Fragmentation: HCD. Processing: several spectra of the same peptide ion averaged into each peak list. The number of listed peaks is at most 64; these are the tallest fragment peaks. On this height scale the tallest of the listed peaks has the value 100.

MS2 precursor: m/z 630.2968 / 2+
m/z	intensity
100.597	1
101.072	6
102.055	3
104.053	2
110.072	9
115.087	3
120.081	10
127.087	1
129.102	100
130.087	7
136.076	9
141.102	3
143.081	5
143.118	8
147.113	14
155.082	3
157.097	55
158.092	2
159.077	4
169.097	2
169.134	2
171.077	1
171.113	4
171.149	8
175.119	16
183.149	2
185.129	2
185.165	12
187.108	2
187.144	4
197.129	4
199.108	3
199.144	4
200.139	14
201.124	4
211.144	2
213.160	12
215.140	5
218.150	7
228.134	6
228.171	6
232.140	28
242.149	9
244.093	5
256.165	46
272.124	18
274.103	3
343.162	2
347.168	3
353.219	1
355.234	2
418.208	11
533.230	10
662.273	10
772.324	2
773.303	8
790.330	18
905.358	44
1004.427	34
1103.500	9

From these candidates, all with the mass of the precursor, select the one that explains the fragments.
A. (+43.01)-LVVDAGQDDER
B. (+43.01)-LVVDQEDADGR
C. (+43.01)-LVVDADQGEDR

Option: B; peptide: (+43.01)-LVVDQEDADGR. In terms of matched b and y ions, the counts are 9 for A, 13 for B and 8 for C.

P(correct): 99%
Annotated peaks:
- a1, 129.102
- b1, 157.097
- b2, 256.165
- y8, 905.358
- y9, 1004.427
- y2, 232.140
- y7, 790.330
- y1, 175.119
- y4, 418.208
- y6, 662.273
- y5, 533.230
- y10, 1103.500
- int. VV-CO, 171.149
- y7-NH3, 773.303
- a2, 228.171
- Q immonium, 101.072
- int. DQ, 244.093
- int. VV, 199.144
- E immonium, 102.055
- y3, 347.168
- int. VDQ, 343.162
- y1-NH3, 158.092
- b3, 355.234
- y7-H2O, 772.324